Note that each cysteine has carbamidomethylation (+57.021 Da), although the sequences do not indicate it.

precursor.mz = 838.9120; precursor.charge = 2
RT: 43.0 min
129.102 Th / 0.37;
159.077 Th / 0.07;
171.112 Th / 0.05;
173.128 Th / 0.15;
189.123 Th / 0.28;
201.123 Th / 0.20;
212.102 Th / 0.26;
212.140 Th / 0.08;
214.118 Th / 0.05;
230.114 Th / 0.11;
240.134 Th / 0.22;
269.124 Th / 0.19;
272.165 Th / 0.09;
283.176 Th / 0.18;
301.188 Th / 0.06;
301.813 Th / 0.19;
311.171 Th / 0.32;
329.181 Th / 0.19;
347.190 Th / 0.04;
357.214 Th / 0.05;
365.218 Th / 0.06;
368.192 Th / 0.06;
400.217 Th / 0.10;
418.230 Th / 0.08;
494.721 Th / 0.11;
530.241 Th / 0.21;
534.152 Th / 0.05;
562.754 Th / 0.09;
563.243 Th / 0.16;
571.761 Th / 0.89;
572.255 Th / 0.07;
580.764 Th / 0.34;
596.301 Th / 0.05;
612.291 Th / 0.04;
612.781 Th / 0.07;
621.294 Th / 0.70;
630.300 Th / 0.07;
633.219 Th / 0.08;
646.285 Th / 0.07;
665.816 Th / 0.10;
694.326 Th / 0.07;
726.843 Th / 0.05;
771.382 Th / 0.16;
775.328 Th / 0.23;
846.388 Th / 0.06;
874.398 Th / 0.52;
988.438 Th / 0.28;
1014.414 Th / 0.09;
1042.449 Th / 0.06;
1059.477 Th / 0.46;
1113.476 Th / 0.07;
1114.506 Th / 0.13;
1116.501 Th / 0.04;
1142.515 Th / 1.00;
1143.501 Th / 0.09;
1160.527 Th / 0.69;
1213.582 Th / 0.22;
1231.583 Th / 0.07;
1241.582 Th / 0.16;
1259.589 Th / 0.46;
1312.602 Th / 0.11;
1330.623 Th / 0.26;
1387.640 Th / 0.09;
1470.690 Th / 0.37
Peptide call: KIDCEEVNATVAGTVA
Probability: 99%
Calculated monoisotopic mass: 1675.8087 Da | Explained intensity: 74% | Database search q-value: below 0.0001 | Protein match: AA1-like domain-containing protein (SMACR_00041, A0A8S8ZEY2) | Measured neutral mass: 1675.809 Da
Ion assignments: 189.123 (y2); 347.190 (y4); 418.230 (y5); 357.214 (b3); 646.285 (b5); 775.328 (b6); 874.398 (b7); 988.438 (b8); 494.721 (b8 2+); 1059.477 (b9); 530.241 (b9 2+); 1160.527 (b10); 580.764 (b10 2+); 1259.589 (b11); 630.300 (b11 2+); 1330.623 (b12); 665.816 (b12 2+); 1387.640 (b13); 694.326 (b13 2+); 171.112 (y2-H2O); 329.181 (y4-H2O); 400.217 (y5-H2O); 1042.449 (b9-NH3); 1142.515 (b10-H2O); 1143.501 (b10-NH3); 571.761 (b10-H2O 2+); 572.255 (b10-NH3 2+); 1241.582 (b11-H2O); 621.294 (b11-H2O 2+); 1312.602 (b12-H2O); 1470.690 (b14-H2O); 159.077 (int(GT)); 173.128 (int(TV-CO)); 201.123 (int(TV)); 212.102 (int(AGT-H2O)); 214.118 (int(VN)); 230.114 (int(AGT)); 534.152 (int(DCEE))

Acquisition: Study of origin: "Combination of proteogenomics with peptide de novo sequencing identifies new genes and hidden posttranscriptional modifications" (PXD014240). The sample material stems from Sordaria macrospora. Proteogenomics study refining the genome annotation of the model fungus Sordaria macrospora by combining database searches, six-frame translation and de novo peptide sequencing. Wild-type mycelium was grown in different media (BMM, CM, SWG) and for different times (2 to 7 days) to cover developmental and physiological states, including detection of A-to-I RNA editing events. Conditions of this sample: strain: R19027 (wild type); genotype: wild type; genome: PRJNA391581; material: mycelium; time: 7 days; medium: BMM liquid medium; method: trypsin digestion, pH 8. Protein digestion was performed with trypsin.